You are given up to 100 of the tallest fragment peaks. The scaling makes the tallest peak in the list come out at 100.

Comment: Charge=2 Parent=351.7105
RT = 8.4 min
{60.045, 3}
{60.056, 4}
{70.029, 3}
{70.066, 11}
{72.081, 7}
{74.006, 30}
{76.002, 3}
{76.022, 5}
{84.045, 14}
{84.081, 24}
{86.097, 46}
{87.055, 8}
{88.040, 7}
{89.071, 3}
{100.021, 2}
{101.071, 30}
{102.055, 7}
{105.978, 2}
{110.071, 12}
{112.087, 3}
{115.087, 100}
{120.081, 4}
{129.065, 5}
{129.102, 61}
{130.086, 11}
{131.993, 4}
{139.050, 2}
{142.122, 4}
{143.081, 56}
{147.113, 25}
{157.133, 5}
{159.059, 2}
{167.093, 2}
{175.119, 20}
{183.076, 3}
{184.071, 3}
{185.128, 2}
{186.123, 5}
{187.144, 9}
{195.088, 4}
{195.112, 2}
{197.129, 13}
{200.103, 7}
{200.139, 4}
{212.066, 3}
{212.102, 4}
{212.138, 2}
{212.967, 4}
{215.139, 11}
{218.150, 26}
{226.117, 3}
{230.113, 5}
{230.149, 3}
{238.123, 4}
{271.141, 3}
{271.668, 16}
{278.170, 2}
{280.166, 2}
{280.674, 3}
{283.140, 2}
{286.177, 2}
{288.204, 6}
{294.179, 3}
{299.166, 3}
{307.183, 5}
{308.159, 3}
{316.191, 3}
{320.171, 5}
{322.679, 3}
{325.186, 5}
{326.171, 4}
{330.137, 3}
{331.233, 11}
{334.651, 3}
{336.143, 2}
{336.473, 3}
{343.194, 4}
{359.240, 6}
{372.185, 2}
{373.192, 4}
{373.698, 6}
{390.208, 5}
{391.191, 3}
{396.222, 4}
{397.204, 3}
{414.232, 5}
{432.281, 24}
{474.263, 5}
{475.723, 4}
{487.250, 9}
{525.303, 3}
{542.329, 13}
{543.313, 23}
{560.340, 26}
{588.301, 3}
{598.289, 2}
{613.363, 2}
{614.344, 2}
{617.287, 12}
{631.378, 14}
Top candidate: AAQTLAK, 99%
Precursor error: -1.1 ppm | Explained intensity: 66% | Bond coverage: 6 of 6 | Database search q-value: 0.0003 | Stretches of unproven order: none
Peak annotations: 115.087 = a2, 129.102 = y1-H2O, 143.081 = b2, 86.097 = immonium L/I, 101.071 = immonium Q, 560.340 = y5, 218.150 = y2, 147.113 = y1, 84.081 = immonium K-NH3, 432.281 = y4, 543.313 = y5-NH3, 271.668 = y5-H2O++, 84.045 = immonium Q-NH3, 631.378 = y6, 197.129 = int TL-H2O, 542.329 = y5-H2O, 215.139 = int TL, 331.233 = y3, 130.086 = y1-NH3, 187.144 = int TL-CO, 200.103 = int AQ, 157.133 = int LA-CO, 230.113 = int QT, 414.232 = int AQTL, 212.102 = int QT-H2O, 200.139 = y2-H2O, 343.194 = precursor-NH3++, 280.674 = y5++, 316.191 = y6++, 271.141 = b3, 185.128 = int LA, 372.185 = b4, 613.363 = y6-H2O, 614.344 = y6-NH3, 286.177 = int TLA

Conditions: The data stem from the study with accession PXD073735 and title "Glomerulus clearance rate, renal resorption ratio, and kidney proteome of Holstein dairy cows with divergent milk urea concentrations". Sampled organism(s): Bos taurus. Digestion of the proteins employed trypsin. The experiment used Q Exactive HF as its mass spectrometer.